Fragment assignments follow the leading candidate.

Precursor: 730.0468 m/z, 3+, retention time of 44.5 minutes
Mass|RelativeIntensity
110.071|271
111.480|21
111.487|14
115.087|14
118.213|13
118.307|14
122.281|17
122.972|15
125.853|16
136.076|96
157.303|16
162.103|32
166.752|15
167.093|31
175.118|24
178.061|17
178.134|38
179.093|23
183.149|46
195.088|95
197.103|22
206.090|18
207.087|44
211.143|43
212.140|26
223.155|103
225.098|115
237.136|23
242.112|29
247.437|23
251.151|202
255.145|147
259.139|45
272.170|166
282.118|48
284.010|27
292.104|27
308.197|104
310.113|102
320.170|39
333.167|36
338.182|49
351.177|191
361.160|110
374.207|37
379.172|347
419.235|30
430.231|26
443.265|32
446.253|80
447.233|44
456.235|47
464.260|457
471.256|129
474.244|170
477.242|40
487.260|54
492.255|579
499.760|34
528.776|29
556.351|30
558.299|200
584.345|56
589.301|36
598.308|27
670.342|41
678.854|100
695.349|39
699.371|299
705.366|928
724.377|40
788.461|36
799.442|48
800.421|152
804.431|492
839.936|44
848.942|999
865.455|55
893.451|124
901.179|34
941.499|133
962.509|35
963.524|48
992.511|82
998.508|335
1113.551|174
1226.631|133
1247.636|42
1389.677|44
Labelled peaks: 175.12 = y1 +R, 272.17 = y2 +P, 487.26 = y4 +SQ, 558.30 = y5 +A, 705.37 = y6 +F, 804.43 = y7 +V, 941.50 = y8 +H, 471.26 = y8(2+), 998.51 = y9 +G, 499.76 = y9(2+), 1113.55 = y10 +D, 1226.63 = y11 +L, 1389.68 = y12 +Y, 695.35 = y12(2+), 800.42 = y14(2+) +PL, 848.94 = y15(2+) +P, 242.11 = b3 +PGS, 379.17 = b4 +H, 492.26 = b5 +L, 589.30 = b6 +P, 799.44 = b8 +PL, 962.51 = b9 +Y, 1247.64 = b12 +LDG, 255.15 = y2-NH3, 839.94 = y15-H2O(2+), 361.16 = b4-H2O, 474.24 = b5-H2O, 351.18 = a4, 464.26 = a5, 724.38 = precursor-NH3(3+), 167.09 = internal GH-CO, 183.15 = internal LP-CO, 195.09 = internal GH, 197.10 = internal SH-CO, 207.09 = internal SH-H2O, 211.14 = internal LP, 223.16 = internal HL-CO, 225.10 = internal SH, 237.14 = internal HV, 251.15 = internal HL, 282.12 = internal GSH, 308.20 = internal LPP, 310.11 = internal DGH, 320.17 = internal SHL-H2O, 338.18 = internal SHL, 374.21 = internal PLY, 584.35 = internal PPLYL, 699.37 = internal PPLYLD, 110.07 = Imm-H, 136.08 = Imm-Y
Candidate: PGSHLPPLYLDGHVFASQPR (prob. 99%)
Mods: none
Molecular formula: C101H150N28O27
Monoisotopic mass: 2187.1225 Da
Matched intensity: 86%
Taxon: Homo sapiens
Observed mass: 2187.119 Da
Stretches of unproven order: P1-S3, P7-L8, S17-Q18

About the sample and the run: Source species: Homo sapiens. The data were collected using HCD fragmentation.